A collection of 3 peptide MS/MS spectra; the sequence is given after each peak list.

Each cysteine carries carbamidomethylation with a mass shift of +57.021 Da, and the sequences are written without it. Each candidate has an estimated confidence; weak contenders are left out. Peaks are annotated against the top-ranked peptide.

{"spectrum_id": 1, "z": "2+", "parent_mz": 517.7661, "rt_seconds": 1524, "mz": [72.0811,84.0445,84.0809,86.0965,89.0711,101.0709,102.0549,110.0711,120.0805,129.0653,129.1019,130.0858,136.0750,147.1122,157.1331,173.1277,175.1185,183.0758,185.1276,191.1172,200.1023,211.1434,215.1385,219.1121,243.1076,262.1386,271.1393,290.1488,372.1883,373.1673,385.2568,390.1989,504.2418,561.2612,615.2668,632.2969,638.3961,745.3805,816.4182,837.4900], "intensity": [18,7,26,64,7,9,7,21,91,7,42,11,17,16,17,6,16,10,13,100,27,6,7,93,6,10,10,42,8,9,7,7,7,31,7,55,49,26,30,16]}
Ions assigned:
147.1122 y1
262.1386 y2
390.1989 y3
504.2418 y4
561.2612 y5
632.2969 y6
745.3805 y7
816.4182 y8
219.1121 b2
290.1488 b3
129.1019 y1-H2O
130.0858 y1-NH3
372.1883 y3-H2O
373.1673 y3-NH3
615.2668 y6-NH3
191.1172 a2
129.0653 internal AG
157.1331 internal AL-CO
185.1276 internal AL
243.1076 internal NQ
84.0445 Imm-Q-NH3
84.0809 Imm-K-NH3
86.0965 Imm-L/I
101.0709 Imm-Q
120.0805 Imm-F
Rank 1: AFALAGNQDK
How sure: confident, 99%
Alternative assignments: -

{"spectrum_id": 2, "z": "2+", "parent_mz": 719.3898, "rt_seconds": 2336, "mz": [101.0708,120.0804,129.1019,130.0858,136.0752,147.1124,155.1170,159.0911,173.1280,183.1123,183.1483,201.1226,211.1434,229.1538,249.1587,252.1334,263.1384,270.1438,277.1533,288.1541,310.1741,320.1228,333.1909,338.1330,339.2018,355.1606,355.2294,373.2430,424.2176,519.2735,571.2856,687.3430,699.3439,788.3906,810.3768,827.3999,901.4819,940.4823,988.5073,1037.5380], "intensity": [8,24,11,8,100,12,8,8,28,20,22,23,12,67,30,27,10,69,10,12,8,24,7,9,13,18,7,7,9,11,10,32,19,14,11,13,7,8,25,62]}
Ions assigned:
147.1124 y1
310.1741 y2
424.2176 y3
571.2856 y4
699.3439 y6
827.3999 y7
940.4823 y8
1037.5380 y9
519.2735 y9(2+)
201.1226 b2
288.1541 b3
129.1019 y1-H2O
130.0858 y1-NH3
810.3768 y7-NH3
183.1123 b2-H2O
270.1438 b3-H2O
173.1280 a2
183.1483 internal IP-CO
211.1434 internal IP
339.2018 internal PLQ
101.0708 Imm-Q
120.0804 Imm-F
136.0752 Imm-Y
Rank 1: ISSIPLQGAFNYK
How sure: confident, 99%
Alternative assignments: -

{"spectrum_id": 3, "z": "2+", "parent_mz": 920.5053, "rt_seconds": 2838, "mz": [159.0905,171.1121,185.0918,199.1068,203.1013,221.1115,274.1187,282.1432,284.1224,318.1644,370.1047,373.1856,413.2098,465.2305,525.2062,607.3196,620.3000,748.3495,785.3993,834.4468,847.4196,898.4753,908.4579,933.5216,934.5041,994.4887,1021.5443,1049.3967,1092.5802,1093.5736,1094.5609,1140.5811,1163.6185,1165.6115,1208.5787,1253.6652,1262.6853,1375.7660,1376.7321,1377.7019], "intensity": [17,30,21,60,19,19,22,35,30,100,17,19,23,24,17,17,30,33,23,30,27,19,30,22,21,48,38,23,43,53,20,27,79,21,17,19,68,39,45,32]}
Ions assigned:
221.1115 y2
318.1644 y3
465.2305 y4
274.1187 b2
373.1856 b3
908.4579 b8
1021.5443 b9
1092.5802 b10
1163.6185 b11
1262.6853 b12
1375.7660 b13
203.1013 y2-H2O
171.1121 internal AV
199.1068 internal PT
159.0905 Imm-W
Rank 1: SWVLAVDHLAAVLFPTT
How sure: confident, 99%
Alternative assignments: -

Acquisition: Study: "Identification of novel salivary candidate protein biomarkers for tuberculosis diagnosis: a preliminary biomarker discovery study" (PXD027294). The specimen is from Homo sapiens. Conditions of this sample: material: saliva. The protein sample was treated with trypsin for digestion. Instrument: Q Exactive, HCD.